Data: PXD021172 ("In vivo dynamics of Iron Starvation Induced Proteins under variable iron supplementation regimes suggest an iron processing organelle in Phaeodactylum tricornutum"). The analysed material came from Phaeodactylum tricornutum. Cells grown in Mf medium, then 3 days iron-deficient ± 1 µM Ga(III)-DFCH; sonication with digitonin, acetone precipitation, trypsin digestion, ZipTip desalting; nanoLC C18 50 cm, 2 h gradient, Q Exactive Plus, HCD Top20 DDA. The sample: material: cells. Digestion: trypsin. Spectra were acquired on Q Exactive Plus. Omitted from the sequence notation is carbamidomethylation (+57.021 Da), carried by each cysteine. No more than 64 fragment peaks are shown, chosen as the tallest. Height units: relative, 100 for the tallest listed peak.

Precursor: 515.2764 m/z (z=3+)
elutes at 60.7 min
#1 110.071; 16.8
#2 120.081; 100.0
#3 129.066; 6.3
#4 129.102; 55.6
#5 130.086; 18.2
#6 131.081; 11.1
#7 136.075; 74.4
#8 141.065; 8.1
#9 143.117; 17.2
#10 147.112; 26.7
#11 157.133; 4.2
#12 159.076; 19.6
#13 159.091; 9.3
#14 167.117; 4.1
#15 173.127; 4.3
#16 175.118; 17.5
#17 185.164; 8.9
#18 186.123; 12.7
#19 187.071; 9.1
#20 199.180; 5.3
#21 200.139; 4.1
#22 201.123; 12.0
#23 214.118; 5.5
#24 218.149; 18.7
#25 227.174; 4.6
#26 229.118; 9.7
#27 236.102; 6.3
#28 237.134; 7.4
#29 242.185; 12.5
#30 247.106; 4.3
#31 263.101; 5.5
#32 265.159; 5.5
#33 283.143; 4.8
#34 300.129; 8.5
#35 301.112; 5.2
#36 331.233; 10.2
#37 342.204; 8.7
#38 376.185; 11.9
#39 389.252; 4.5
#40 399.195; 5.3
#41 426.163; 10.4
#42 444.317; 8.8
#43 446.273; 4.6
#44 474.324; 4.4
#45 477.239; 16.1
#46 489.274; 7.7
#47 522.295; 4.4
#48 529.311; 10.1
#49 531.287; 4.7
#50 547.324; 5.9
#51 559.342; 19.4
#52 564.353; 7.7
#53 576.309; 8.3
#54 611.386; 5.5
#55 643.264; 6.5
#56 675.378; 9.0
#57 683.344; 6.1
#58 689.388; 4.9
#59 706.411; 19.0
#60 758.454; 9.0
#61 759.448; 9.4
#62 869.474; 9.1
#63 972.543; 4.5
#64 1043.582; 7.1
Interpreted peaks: y1 +K = 147.112 | y4 +TLL = 474.324 | y5 +H = 611.386 | y6 +F = 758.454 | y8 +DV = 972.543 | y9 +A = 1043.582 | y9 2+ = 522.295 | b2 +TG = 159.076 | y1-H2O = 129.102 | y1-NH3 = 130.086 | y2-H2O = 242.185 | b2-H2O = 141.065 | a2 = 131.081 | internal GEN = 301.112 | immonium H = 110.071 | immonium F = 120.081
Sequence: TGENVADVFHTLLK 99%
Mods: none | Mass error: +2.0 ppm | Matched intensity: 39% | Bond coverage: 7 of 13 | From protein: Uncharacterized protein (PTTT1_LOCUS27484, A0A8J9SAZ0) | Neutral mass: 1542.807 Da